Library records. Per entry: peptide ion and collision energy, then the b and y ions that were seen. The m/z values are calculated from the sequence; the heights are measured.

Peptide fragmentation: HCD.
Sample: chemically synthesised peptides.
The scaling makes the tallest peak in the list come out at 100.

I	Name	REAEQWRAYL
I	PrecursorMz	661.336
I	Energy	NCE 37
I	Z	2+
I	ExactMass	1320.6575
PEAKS
614.2892 (100) "b5"
478.7385 (83) "b7²⁺"
1036.5210 (59) "y8"
486.2307 (57) "b4"
800.3686 (47) "b6"
1165.5636 (42) "y9"
836.4413 (41) "y6"
965.4839 (33) "y7"
295.1652 (24) "y2"
286.1510 (15) "b2"
708.3828 (14) "y5"
514.2570 (13) "b8²⁺"
132.1019 (13) "y1"
595.7887 (13) "b9²⁺"
357.1881 (10) "b3"

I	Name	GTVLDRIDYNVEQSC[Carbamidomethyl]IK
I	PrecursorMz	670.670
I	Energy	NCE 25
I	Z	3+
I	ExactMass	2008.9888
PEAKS
764.3607 (100) "y6"
876.9329 (79) "y14²⁺"
635.3181 (46) "y5"
820.3909 (44) "y13²⁺"
926.4671 (43) "y15²⁺"
1147.5742 (32) "b10"
863.4291 (26) "y7"
870.4680 (20) "b8"
623.8250 (19) "b11²⁺"
507.2596 (18) "y4"
574.2908 (17) "b10²⁺"
1033.5312 (13) "b9"
258.1448 (11) "b3"
159.0764 (11) "b2"
147.1128 (11) "y1"
1246.6426 (7) "b11"
432.2182 (6) "y7²⁺"
755.4410 (6) "b7"
977.4720 (5) "y8"
260.1969 (5) "y2"
1140.5354 (4) "y9"
420.2275 (4) "y3"
642.3569 (4) "b6"
382.6840 (4) "y6²⁺"
762.8774 (4) "y12²⁺"
371.2289 (4) "b4"
570.7713 (3) "y9²⁺"
517.2693 (3) "b9²⁺"
688.3463 (3) "b12²⁺"
318.1627 (2) "y5²⁺"
795.8915 (2) "b14²⁺"
435.7376 (2) "b8²⁺"

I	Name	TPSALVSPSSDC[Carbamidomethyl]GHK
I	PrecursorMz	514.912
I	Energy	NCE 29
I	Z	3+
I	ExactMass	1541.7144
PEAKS
444.1874 (100) "y8²⁺"
487.7035 (48) "y9²⁺"
887.3676 (46) "y8"
790.3148 (40) "y7"
703.2828 (35) "y6"
974.3996 (32) "y9"
569.3293 (29) "b6"
470.2609 (27) "b5"
199.1077 (25) "b2"
501.2238 (24) "y4"
672.8143 (23) "y13²⁺"
147.1128 (21) "y1"
656.3614 (21) "b7"
616.2508 (16) "y5"
593.7797 (12) "y11²⁺"
357.1768 (10) "b4"
537.2377 (10) "y10²⁺"
629.2982 (10) "y12²⁺"
286.1397 (7) "b3"

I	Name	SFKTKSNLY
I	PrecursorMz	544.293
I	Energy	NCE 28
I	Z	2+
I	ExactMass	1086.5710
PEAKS
853.4778 (100) "y7"
725.3828 (86) "y6"
453.7558 (78) "b8²⁺"
182.0812 (68) "y1"
427.2425 (62) "y7²⁺"
235.1077 (37) "b2"
906.5043 (29) "b8"
295.1652 (24) "y2"
793.4203 (22) "b7"
500.7767 (21) "y8²⁺"
464.2504 (16) "b4"
624.3351 (13) "y5"
397.2138 (9) "b7²⁺"
592.3453 (8) "b5"
363.2027 (7) "b3"
679.3774 (6) "b6"
496.2402 (6) "y4"

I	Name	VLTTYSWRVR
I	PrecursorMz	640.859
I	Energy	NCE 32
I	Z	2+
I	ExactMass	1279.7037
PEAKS
534.7829 (100) "y8²⁺"
175.1190 (86) "y1"
213.1598 (84) "b2"
1068.5585 (76) "y8"
591.3250 (74) "y9²⁺"
1007.5309 (36) "b8"
967.5108 (32) "y7"
866.4631 (30) "y6"
703.3998 (24) "y5"
314.2074 (22) "b3"
1106.5994 (19) "b9"
433.7352 (17) "y6²⁺"
484.2591 (16) "y7²⁺"
274.1874 (11) "y2"
616.3678 (9) "y4"
1181.6426 (8) "y9"
352.2036 (8) "y5²⁺"

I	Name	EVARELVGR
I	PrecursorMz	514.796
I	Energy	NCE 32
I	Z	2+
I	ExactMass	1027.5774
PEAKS
450.2747 (100) "y8²⁺"
573.3355 (52) "y5"
175.1190 (51) "y1"
854.4730 (41) "b8"
797.4516 (40) "b7"
444.2929 (34) "y4"
232.1404 (25) "y2"
698.3832 (25) "b6"
331.2088 (21) "y3"
229.1183 (20) "b2"
585.2991 (17) "b5"
456.2565 (13) "b4"
400.7405 (10) "y7²⁺"
365.2219 (4) "y6²⁺"
300.1554 (3) "b3"